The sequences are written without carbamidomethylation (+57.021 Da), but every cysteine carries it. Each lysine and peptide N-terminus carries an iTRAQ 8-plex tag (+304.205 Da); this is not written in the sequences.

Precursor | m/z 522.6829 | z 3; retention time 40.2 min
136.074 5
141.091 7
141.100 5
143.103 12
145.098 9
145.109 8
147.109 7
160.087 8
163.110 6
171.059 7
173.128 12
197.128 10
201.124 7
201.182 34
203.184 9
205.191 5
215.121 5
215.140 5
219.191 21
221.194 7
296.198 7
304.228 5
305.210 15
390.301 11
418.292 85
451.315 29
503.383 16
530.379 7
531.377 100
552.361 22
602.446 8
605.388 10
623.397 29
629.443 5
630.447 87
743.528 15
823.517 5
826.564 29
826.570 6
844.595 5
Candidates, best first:
1) LLVLTVATK - 65%
2) LLVITVATK - 35%
Leucine and isoleucine cannot be told apart here.
Measured neutral mass: 1565.027 Da
Marked peaks under the best match:
m/z 531.377: b2
m/z 630.447: b3
m/z 418.292: b1
m/z 623.397: y3
m/z 451.315: y1
m/z 552.361: y2
m/z 503.383: a2
m/z 305.210: intact tag
m/z 743.528: b4
m/z 173.128: internal-TV-CO
m/z 390.301: a1
m/z 605.388: y3-H2O
m/z 602.446: a3
m/z 201.124: internal-TV
m/z 826.570: b5-H2O
m/z 823.517: y5

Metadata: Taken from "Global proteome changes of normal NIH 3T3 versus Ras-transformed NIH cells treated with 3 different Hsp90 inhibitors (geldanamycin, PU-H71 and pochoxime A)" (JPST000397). Material from Mus musculus was analysed. Conditions of this sample: material: cultured fibroblast cells; time: 24 h treatment; medium: DMEM with 10% fetal bovine serum; mixed in run: normal NIH-3T3 and Ras-transformed NIH-3T3 cells treated with vehicle (DMSO), geldanamycin, PU-H71 or pochoxime A. Cleavage enzyme: trypsin. The instrument used was TripleTOF 5600.